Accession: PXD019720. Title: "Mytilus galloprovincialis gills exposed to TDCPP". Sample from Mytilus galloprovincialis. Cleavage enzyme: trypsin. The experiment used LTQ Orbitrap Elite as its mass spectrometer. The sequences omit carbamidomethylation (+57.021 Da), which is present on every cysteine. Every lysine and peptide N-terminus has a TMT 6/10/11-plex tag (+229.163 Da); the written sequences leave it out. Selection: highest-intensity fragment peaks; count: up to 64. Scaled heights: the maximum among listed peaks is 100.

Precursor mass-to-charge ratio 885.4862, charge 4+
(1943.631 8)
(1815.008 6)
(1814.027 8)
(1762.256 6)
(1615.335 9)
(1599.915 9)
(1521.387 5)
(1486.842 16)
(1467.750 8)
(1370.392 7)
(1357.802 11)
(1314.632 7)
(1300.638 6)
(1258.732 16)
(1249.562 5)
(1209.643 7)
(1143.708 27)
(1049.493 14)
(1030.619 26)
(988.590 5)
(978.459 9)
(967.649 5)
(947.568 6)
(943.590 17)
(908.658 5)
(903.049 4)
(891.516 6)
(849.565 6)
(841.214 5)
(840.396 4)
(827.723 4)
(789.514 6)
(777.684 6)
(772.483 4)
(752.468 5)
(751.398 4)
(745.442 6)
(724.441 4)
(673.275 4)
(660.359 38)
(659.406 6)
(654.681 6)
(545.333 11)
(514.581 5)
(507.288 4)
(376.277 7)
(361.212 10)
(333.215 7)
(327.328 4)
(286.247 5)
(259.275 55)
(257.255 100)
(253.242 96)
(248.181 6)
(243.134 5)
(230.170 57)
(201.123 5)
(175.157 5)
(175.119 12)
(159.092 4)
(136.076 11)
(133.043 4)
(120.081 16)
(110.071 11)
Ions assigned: {"tag ion": 230.170, "b4": 660.359, "y9": 1143.708, "y8": 1030.619, "y7": 943.590, "imm F": 120.081, "y12": 1486.842, "y10": 1258.732, "b8": 1049.493, "y1": 175.119, "b3": 545.333, "y11": 1357.802, "b1": 361.212, "y13": 1599.915, "b7": 978.459, "y15": 1814.027, "a1": 333.215, "y4-NH3": 659.406, "y5": 789.514, "y5-NH3": 772.483, "imm C(cam)": 133.043}
Match: MLADTCGAFTKAVDLEVDLSGPLGSKR
Confidence: very high, 99%
Also possible: none found
Modified residues: only the fixed ones | Elemental formula: C146[13C]12H263N36[15N]3O47S2 | Precursor error: +0.4 ppm | Bond coverage: 15 of 26 | From protein: Peroxiredoxin-5 (MGAL_10B088510, A0A8B6GKK6) | Protein's organism: Mytilus galloprovincialis | Observed mass: 3537.916 Da | Order not fixed by the main ion series: L2-A3, T5-G7, F9-A12, V13-D14, G21-P22, L23-K26